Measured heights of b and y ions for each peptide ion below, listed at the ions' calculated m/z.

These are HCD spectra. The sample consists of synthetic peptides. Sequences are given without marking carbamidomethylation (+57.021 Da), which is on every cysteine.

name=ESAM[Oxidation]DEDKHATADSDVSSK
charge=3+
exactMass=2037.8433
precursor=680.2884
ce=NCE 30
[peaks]
(147.113,2644) y1
(217.082,1664) b2
(234.145,2793) y2
(321.177,3530) y3
(420.245,6309) y4
(559.260,2673) y11^2
(565.725,1910) b10^2
(622.304,2939) y6
(623.307,5264) y12^2
(737.331,4236) y7
(745.342,4031) y14^2
(802.855,7334) y15^2
(808.368,5381) y8
(810.310,2159) b15^2
(876.373,4465) y16^2
(909.416,10000) y9
(911.892,4912) y17^2
(980.453,4011) y10

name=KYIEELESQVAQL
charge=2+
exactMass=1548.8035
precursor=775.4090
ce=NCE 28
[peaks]
(132.102,790) y1
(260.160,8330) y2
(292.166,562) b2
(331.198,4299) y3
(405.250,1370) b3
(430.266,956) y4
(453.234,1533) b7^2
(496.750,919) b8^2
(534.292,1569) b4
(560.780,2488) b9^2
(610.314,4597) b10^2
(645.832,1715) b11^2
(663.335,2208) b5
(709.862,454) b12^2
(776.419,3179) b6
(887.483,588) y8
(905.461,4880) b7
(992.494,1492) b8
(1120.552,10000) b9
(1219.620,7197) b10
(1290.658,5874) b11

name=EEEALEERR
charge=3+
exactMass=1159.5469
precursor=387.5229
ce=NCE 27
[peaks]
(166.114,484) y2^2
(175.119,2190) y1
(230.635,1141) y3^2
(295.156,1836) y4^2
(331.220,306) y2
(351.698,2883) y5^2
(387.217,10000) y6^2
(451.738,6060) y7^2
(516.259,1235) y8^2

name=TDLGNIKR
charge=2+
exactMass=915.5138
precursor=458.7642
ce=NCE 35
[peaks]
(175.119,4141) y1
(217.082,5518) b2
(265.674,487) y4^2
(294.185,1025) y5^2
(303.214,847) y2
(350.727,5474) y6^2
(387.187,476) b4
(408.240,2111) y7^2
(416.298,723) y3
(530.341,1603) y4
(587.362,10000) y5
(700.446,5312) y6
(815.473,1909) y7

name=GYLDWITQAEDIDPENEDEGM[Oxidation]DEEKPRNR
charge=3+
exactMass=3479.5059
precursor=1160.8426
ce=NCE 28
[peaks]
(175.119,800) y1
(221.092,2944) b2
(271.662,165) y4^2
(289.162,690) y2
(334.176,1321) b3
(335.709,546) y5^2
(400.230,271) y6^2
(449.203,2102) b4
(464.752,629) y7^2
(522.265,145) y8^2
(542.316,749) y4
(624.294,479) y10^2
(635.282,2913) b5
(670.411,612) y5
(688.815,983) y11^2
(746.328,368) y12^2
(748.366,1311) b6
(799.453,229) y6
(849.414,288) b7
(867.871,374) y14^2
(928.496,1606) y7
(932.392,169) y15^2
(977.473,313) b8
(980.919,10000) y16^2
(1038.432,446) y17^2
(1048.510,347) b9
(1094.974,764) y18^2
(1217.009,725) y20^2
(1252.528,1133) y21^2
(1292.579,180) b11
(1316.557,377) y22^2
(1376.622,389) y11
(1423.623,551) y24^2
(1518.632,183) b26^2
(1960.830,159) y16

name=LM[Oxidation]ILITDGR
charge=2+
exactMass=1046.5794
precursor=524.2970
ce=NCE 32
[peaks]
(175.119,187) y1
(232.140,3845) y2
(261.127,6548) b2
(281.153,17) y5^2
(337.695,27) y6^2
(347.167,426) y3
(374.211,3269) b3
(394.237,28) y7^2
(448.215,2450) y4
(467.755,245) y8^2
(487.295,703) b4
(561.299,4690) y5
(600.379,56) b5
(674.383,6514) y6
(787.467,10000) y7
(934.503,429) y8

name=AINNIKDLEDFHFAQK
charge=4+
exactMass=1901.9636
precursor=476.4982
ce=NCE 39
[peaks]
(138.089,325) y2^2
(147.113,7412) y1
(185.128,3115) b2
(275.171,2268) y2
(298.149,313) y7^3
(299.171,381) b3
(315.672,4426) y5^2
(346.208,4607) y3
(385.214,434) b7^2
(389.206,2847) y6^2
(413.214,459) b4
(446.719,607) y7^2
(459.898,292) y11^3
(493.277,10000) y4
(526.298,257) b5
(535.607,320) y13^3
(567.783,867) y9^2
(573.621,220) y14^3
(625.296,1899) y10^2
(630.336,4067) y5
(689.344,3572) y11^2
(745.886,410) y12^2
(769.420,327) b7
(777.404,2502) y6
(892.431,2274) y7
(1021.474,1914) y8
(1134.558,1051) y9
(1249.585,1816) y10
(1377.680,399) y11